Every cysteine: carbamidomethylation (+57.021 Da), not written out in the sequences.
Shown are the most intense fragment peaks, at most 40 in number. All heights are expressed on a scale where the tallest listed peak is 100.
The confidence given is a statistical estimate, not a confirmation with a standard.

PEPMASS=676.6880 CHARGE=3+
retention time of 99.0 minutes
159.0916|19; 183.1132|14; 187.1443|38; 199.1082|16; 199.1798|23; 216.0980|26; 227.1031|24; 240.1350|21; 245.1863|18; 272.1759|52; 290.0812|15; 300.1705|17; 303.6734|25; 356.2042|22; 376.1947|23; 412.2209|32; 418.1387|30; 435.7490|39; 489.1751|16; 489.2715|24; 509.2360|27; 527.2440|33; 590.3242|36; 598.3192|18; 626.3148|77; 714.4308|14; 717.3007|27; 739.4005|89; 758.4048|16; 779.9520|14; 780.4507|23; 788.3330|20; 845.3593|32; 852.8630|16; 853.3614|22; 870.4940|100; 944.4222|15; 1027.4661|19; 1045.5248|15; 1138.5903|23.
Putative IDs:
- WICEQAGVTLPEGKDVLL | 90%
Chemical formula: C91H146N22O28S | Calculated mass: 2027.0398 Da | Mass error: +1.2 ppm | Protein: Aldehyde-alcohol dehydrogenase (adhE, A0AAX1K2M4) | Peptide ends: one end was not made by the enzyme | Order taken from the database: W1-I2, C3-Q5, T9-L10, P11-V16
Explained peaks: 159.09 imm. W | 245.19 y2 | 272.18 a2 | 300.17 b2 | 412.22 internal PEGK | 418.14 internal CEQ | 435.75 y8^2+ | 489.18 internal CEQA | 527.24 internal PEGKD | 626.31 internal PEGKDV | 717.30 b5 | 788.33 b6 | 845.36 b7 | 870.49 y8 | 944.42 b8 | 1027.47 b9-18

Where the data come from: Source organism: Streptococcus mutans serotype C. Sample conditions: material: cytoplasmic membrane; medium: Terleckyj defined medium; genotype: wild type. Protease: trypsin. The mass spectrometer used for acquisition was Q Exactive HF.